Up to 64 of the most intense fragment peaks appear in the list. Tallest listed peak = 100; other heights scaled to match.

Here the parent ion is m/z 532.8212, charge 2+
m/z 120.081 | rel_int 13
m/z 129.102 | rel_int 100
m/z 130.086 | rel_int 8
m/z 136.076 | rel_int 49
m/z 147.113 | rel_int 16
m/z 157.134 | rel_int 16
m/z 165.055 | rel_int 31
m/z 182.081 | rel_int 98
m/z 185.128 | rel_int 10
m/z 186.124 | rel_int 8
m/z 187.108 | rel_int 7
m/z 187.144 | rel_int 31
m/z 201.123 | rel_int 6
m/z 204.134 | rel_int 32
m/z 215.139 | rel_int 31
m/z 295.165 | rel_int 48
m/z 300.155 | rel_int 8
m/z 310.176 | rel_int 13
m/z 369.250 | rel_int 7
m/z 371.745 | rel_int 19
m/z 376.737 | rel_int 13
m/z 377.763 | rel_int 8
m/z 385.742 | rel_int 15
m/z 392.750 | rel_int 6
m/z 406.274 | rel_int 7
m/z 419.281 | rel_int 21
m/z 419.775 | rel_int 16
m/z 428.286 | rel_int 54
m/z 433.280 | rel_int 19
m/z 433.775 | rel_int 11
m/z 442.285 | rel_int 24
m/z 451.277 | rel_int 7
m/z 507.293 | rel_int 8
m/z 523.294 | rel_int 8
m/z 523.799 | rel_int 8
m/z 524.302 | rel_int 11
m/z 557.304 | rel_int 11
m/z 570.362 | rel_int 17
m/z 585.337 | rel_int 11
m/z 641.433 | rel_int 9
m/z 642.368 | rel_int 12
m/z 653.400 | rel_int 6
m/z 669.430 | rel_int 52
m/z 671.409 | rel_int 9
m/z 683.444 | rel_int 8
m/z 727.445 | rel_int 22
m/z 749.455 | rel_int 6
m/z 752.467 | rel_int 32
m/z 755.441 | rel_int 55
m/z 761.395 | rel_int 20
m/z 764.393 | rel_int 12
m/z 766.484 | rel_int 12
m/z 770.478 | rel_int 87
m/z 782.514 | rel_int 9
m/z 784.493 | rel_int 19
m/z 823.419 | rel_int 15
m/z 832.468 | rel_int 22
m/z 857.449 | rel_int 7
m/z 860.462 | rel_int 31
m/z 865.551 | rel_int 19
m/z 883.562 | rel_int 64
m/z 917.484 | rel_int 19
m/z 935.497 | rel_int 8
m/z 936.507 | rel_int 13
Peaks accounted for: 182.081: y1; 295.165: y2; 570.362: b5; 669.430: b6; 770.478: b7; 385.742: b7^2; 883.562: b8; 442.285: b8^2; 752.467: b7-H2O; 376.737: b7-H2O^2; 865.551: b8-H2O; 433.280: b8-H2O^2; 433.775: b8-NH3^2; 641.433: a6; 300.155: internal-EAV; 136.076: immonium Y
Potential peptides:
* KLKEAVTLY (95%)
Mods: none | Elemental formula: C50H85N11O14 | Precursor error: +0.1 ppm | Share of listed intensity explained: 40% | Cleavages seen: 4 of 8 | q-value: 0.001 | Protein: F-box only protein 38 (FBXO38, Q6PIJ6) | Organism: Homo sapiens | Neutral mass: 1063.628 Da

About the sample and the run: Sample species: Homo sapiens. HLA-I immunoprecipitation from isolated hepatocytes; peptides eluted with 0.15% TFA, 10 kDa filtered, C18/HLB desalted; nanoLC (50 cm C18, 2 h gradient) on Orbitrap Fusion Lumos, positive mode, DDA with HCD fragmentation. The sample: extract: HLA-I bound peptides (immunoprecipitation). Proteolytic digestion was not part of the sample preparation. Recorded with HCD fragmentation (instrument: Orbitrap Fusion Lumos).